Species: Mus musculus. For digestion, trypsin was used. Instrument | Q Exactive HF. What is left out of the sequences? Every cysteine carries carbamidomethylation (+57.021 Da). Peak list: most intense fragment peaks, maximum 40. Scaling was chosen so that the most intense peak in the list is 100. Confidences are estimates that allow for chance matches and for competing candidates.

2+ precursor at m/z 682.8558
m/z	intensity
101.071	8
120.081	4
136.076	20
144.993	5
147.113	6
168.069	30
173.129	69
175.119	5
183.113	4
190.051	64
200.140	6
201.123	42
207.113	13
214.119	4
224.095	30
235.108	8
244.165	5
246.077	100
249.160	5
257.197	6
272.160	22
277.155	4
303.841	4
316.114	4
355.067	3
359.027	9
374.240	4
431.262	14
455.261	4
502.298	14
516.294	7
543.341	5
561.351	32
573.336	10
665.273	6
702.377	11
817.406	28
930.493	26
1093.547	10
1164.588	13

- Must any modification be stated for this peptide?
  No.

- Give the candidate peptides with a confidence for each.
  SIAYLDEAAGNLK - 0.99

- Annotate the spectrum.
  a2 (173.129) | b2 (201.123) | y8 (817.406) | y9 (930.493) | b3 (272.160) | imm Y (136.076) | y5 (502.298) | y4 (431.262) | int. AY-CO (207.113) | y11 (1164.588) | y7 (702.377) | y6 (573.336) | y10 (1093.547) | int. AY (235.108) | y1 (147.113) | int. YL-CO (249.160) | a3 (244.165) | int. YL (277.155) | int. DEA (316.114) | b2-H2O (183.113) | y3 (374.240)